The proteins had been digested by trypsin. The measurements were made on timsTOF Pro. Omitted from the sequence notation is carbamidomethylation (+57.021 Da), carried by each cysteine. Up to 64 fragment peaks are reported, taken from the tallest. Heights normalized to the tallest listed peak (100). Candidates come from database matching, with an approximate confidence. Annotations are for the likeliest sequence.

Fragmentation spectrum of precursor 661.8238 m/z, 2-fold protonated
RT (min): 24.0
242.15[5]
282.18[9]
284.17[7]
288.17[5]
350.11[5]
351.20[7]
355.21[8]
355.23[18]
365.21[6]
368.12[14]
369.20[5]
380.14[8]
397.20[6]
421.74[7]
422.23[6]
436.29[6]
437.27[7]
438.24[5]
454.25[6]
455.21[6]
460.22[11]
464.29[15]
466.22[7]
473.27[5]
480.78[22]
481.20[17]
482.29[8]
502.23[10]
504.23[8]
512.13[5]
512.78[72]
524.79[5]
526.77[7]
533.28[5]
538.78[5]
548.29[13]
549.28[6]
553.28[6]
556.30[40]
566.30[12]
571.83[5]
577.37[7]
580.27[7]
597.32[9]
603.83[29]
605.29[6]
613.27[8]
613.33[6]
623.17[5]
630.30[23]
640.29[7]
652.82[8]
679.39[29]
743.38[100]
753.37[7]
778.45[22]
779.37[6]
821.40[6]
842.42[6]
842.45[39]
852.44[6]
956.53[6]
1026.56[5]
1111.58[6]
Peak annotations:
m/z 242.15: IQ internal
m/z 284.17: y2+
m/z 350.11: b3-H2O+
m/z 355.21: y3+
m/z 368.12: b3+
m/z 421.74: y7++
m/z 438.24: y4-CH4SO+
m/z 460.22: IQM[+15.9949]A internal
m/z 481.20: b4+
m/z 482.29: b5-H3PO4+
m/z 502.23: y4+
m/z 512.78: y9-H3PO4++
m/z 556.30: y10-H3PO4++
m/z 566.30: y5-CH4SO+
m/z 580.27: b5+
m/z 605.29: y10++
m/z 613.27: y5-NH3+
m/z 630.30: y5+
m/z 652.82: precursor-H2O++
m/z 679.39: y6-CH4SO+
m/z 743.38: y6+
m/z 778.45: y7-CH4SO+
m/z 821.40: b7+
m/z 842.45: y7+
m/z 1111.58: y10-H3PO4+
Candidate: LSS[+79.9663]LVIQM[+15.9949]AHK
Certainty: good
Alternatives: LS[+79.9663]SLVIQM[+15.9949]AHK, speculative
Modified residues: phosphorylation on S3 and oxidation on M8
Molecular formula: C54H96N15O19PS
Calculated mass: 1321.6465 Da
Mass error: -10.2 ppm
Cleavages seen: 8 of 10
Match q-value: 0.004